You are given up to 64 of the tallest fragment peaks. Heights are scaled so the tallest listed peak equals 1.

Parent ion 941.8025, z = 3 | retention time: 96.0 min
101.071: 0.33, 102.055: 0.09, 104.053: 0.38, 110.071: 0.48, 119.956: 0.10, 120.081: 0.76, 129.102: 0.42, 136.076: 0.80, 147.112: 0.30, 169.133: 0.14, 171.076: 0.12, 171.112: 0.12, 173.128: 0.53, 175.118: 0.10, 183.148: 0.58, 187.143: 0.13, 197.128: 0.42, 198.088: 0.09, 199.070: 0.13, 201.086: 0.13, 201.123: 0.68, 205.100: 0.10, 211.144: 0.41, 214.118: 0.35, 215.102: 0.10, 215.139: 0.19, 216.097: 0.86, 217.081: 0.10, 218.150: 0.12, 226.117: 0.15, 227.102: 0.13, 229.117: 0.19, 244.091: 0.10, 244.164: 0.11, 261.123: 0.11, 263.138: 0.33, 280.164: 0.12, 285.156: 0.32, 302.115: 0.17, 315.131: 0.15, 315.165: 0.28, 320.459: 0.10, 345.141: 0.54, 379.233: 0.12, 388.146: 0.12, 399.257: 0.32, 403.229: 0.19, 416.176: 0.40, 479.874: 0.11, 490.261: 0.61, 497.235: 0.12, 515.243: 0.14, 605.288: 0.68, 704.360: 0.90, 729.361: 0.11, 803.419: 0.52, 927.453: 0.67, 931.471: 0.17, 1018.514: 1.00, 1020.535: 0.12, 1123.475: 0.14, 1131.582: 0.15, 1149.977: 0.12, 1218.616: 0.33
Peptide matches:
1. TNEAVDTLTDSILTMSLSQVVDSNAAK (0.99)
Mods: none; Theoretical neutral mass: 2822.3855 Da; Error: +0.0 ppm; Bond coverage: 15 of 26; Protein's organism: Drosophila melanogaster; Neutral mass: 2822.386 Da; Stretches of unproven order: T1-N2, D6-M15, N24-A25
Annotation: immonium Q 101.071 | immonium E 102.055 | immonium M 104.053 | y1-H2O 129.102 | y1 147.112 | internal-AV 171.112 | internal-TL-CO 187.143 | internal-TL-H2O 197.128 | b2-H2O 198.088 | b2-NH3 199.070 | internal-EA 201.086 | y2-NH3 201.123 | internal-VD 215.102 | internal-TL 215.139 | b2 216.097 | internal-DT 217.081 | y2 218.150 | internal-NE 244.091 | internal-NEA 315.131 | internal-SQV 315.165 | b3 345.141 | internal-DSNA 388.146 | y4 403.229 | b4 416.176 | y5 490.261 | b5-H2O 497.235 | b5 515.243 | y6 605.288 | y7 704.360 | y8 803.419 | y9 931.471 | y10 1018.514 | y11 1131.582 | y12 1218.616

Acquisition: Organism of origin: Drosophila melanogaster. Proteolysis was carried out with trypsin. Mass spectrometer: Q Exactive. Fragmentation method: HCD.